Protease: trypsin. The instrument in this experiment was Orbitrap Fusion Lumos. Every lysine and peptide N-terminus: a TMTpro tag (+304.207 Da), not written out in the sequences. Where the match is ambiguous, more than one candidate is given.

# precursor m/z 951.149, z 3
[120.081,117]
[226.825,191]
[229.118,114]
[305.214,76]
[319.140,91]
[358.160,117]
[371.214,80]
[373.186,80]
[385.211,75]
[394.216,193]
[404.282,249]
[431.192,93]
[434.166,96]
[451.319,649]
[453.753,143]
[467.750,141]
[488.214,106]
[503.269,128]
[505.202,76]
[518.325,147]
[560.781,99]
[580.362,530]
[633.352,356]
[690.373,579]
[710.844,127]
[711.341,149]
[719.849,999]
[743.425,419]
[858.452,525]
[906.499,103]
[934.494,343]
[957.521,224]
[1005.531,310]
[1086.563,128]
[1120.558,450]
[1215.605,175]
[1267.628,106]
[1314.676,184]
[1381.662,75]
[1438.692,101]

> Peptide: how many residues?
The peptide is 20 residues long.

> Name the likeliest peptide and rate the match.
VNDGPFADFNGVVEEVDYEK
Assignment confidence: 0.99

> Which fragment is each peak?
120.081	imm. F
229.118	int. VE
305.214	intact tag
319.140	int. FNG
358.160	int. VEE
373.186	int. GPFA
385.211	int. GVVE
404.282	b1
431.192	int. PFAD
434.166	int. DFNG
451.319	y1
518.325	b2
580.362	y2
633.352	b3
690.373	b4
743.425	y3
858.452	y4
906.499	a6
934.494	b6
957.521	y5
1005.531	b7
1086.563	y6
1120.558	b8
1215.605	y7
1267.628	b9
1314.676	y8
1381.662	b10
1438.692	b11

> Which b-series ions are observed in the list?
b1, b2, b3, b4, b6, b7, b8, b9, b10 and b11.